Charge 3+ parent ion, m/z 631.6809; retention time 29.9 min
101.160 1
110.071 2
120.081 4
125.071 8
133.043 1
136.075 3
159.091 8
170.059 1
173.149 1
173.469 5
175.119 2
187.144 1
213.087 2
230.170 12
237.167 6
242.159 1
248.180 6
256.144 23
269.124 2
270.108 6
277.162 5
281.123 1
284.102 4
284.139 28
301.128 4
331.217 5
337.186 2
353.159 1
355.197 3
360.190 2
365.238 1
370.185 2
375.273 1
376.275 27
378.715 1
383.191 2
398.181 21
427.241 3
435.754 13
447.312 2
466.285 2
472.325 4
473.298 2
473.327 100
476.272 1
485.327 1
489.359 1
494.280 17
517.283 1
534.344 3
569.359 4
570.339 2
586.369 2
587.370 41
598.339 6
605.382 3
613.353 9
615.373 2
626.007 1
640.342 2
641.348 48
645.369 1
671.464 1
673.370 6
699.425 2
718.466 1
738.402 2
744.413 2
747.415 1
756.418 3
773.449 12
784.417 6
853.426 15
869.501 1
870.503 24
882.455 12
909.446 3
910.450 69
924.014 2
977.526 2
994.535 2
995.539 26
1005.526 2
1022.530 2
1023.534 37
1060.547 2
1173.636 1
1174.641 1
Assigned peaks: Imm-F = 120.081 | Imm-Y = 136.075 | Imm-W = 159.091 | internal PN(+0.98) = 213.087 | whole tag = 230.170 | y2 2+ = 237.167 | internal PW-CO = 256.144 | internal PN(+0.98)G = 270.108 | internal PW = 284.139 | internal WN = 301.128 | b1 = 331.217 | y1 = 376.275 | y4-NH3 2+ = 378.715 | internal PN(+0.98)GI = 383.191 | internal PWN = 398.181 | y5-NH3 2+ = 427.241 | y5 2+ = 435.754 | a2 = 466.285 | y2 = 473.327 | b2-H2O = 476.272 | b2 = 494.280 | y3-H2O = 569.359 | y3-NH3 = 570.339 | y3 = 587.370 | a3 = 613.353 | p-NH3 3+ = 626.007 | b3 = 641.348 | b4 = 738.402 | y4-NH3 = 756.418 | y4 = 773.449 | b5 = 853.426 | y5 = 870.503 | a6 = 882.455 | b6 = 910.450 | a7 = 995.539 | b7-H2O = 1005.526 | b7 = 1023.534
Best hit: (+229.16)-TYFPN(+0.98)GIPWNPK(+229.16)
Certainty: secure
Other candidates: nothing close
Chemical formula: C86[13C]8H135N17[15N]2O22
Calculated monoisotopic mass: 1892.0238 Da
Error: -1.6 ppm
Matched intensity: 83%
Bond coverage: 11 of 11
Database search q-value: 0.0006
Protein match: Adenylyl cyclase-associated protein (CTHT_0034130, G0S645)
Residues: 242-253
Species: Chaetomium thermophilum
Order not shown by the fragments: none

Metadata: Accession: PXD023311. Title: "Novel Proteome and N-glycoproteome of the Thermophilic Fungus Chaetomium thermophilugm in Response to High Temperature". Sample source (organism): Thermochaetoides thermophila. Sample details: strain: CGMCC 3.17990; material: mycelium; medium: CCM medium; time: 3 days growth; temperature: 30, 50 and 55 °C mixed in one TMT set; fraction: 16. Proteolysis: trypsin. Run on Q Exactive Plus, fragmented with HCD.